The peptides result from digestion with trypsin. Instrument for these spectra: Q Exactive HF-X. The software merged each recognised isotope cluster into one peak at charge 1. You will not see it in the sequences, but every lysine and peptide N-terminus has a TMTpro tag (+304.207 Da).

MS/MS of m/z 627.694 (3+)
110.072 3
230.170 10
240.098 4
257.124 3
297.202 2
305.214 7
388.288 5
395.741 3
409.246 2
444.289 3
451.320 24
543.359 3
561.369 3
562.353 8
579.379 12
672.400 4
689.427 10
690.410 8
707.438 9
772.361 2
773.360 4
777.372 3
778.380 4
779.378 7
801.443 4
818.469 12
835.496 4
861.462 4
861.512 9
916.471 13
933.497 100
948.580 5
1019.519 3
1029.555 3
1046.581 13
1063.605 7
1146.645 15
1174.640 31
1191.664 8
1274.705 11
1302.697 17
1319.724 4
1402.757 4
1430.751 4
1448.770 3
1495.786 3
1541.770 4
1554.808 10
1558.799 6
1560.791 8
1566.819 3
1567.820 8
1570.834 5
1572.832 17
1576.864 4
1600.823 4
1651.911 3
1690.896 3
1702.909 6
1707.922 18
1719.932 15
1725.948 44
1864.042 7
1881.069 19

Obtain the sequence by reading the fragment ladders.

Precursor neutral mass is 1880.060 Da (m/z 627.694, charge state 3+).

y series | from C-terminus | start H2O + H+ (19.018):
y1 451.320: +432.302 = K(+304.21)
y2 579.379: +128.059 = Q
y3 707.438: +128.059 = Q
y4 835.496: +128.058 = Q
y5 948.580: +113.084 = L/I
y6 1063.605: +115.025 = D
The whole peptide (MH+) lies 817.46 above the last y ion, matching an unread stretch

b series read N-terminus first; origin at a proton (1.007):
b ion 689.427: +688.420 = an unread stretch
b ion 818.469: +129.042 = E
b ion 933.497: +115.028 = D
b ion 1046.581: +113.084 = L/I
b ion 1174.640: +128.059 = Q
b ion 1302.697: +128.057 = Q
b ion 1430.751: +128.054 = Q
Remaining mass between the last b ion and MH+ - H2O: 432.31 = K(+304.21)

Result: [688.420]EDLQQQK, incomplete where a mass is shown. Any L could be I.

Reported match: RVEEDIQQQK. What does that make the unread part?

688.420 = [TMTpro]-RVE (calculated 688.419)
The peptide's calculated mass is 1880.061 Da.

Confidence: very strong
Assignments:
* 257.124 = int QQ
* 305.214 = whole tag
* 451.320 = y1
* 543.359 = b2-17
* 561.369 = y2-18
* 562.353 = y2-17
* 579.379 = y2
* 672.400 = b3-17
* 689.427 = b3
* 690.410 = y3-17
* 707.438 = y3
* 801.443 = b4-17
* 818.469 = b4
* 835.496 = y4
* 916.471 = b5-17
* 933.497 = b5
* 948.580 = y5
* 1029.555 = b6-17
* 1046.581 = b6
* 1063.605 = y6
* 1146.645 = a7
* 1174.640 = b7
* 1274.705 = a8
* 1302.697 = b8
* 1402.757 = y9-18
* 1430.751 = b9
* 1881.069 = precursor